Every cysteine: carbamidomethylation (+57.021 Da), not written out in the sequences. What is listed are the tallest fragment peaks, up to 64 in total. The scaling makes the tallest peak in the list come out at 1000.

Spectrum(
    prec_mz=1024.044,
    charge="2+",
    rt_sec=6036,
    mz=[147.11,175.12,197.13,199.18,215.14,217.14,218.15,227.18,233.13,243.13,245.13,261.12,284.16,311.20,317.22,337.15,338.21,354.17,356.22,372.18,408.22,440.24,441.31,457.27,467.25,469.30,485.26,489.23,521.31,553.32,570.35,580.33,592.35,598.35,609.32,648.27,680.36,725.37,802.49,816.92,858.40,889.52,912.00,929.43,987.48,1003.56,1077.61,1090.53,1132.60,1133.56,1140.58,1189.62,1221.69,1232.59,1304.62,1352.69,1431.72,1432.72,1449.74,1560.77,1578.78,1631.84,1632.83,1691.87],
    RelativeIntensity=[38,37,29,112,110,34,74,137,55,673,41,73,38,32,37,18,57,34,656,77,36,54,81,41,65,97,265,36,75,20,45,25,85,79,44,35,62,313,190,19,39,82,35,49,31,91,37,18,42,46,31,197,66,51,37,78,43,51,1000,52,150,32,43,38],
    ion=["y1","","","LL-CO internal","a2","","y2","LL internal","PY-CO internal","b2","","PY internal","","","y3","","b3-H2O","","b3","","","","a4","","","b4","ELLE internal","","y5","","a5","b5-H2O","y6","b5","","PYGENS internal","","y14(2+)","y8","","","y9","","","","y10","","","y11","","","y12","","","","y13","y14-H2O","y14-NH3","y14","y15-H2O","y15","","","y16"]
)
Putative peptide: IELLEPYGENSPIAGFVAK
Estimated probability: 0.99
PTMs: none | Elemental formula: C95H147N21O29 | Cleavages seen: 15 of 18 | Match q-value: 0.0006 | Measured neutral mass: 2046.073 Da

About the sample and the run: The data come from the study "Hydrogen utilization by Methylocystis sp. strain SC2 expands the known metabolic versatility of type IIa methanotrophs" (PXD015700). Material from Methylocystis hydrogenophila was analysed. The study tests whether the type IIa methanotroph Methylocystis sp. strain SC2 can use hydrogen together with methane to raise biomass and protein yield. Cultures were grown at different CH4/O2 ratios with or without added H2, and their proteomes were compared by label-free proteomics. The sample: strain: SC2; material: cells. Enzyme used for proteolysis: trypsin. For these measurements the instrument was Q Exactive.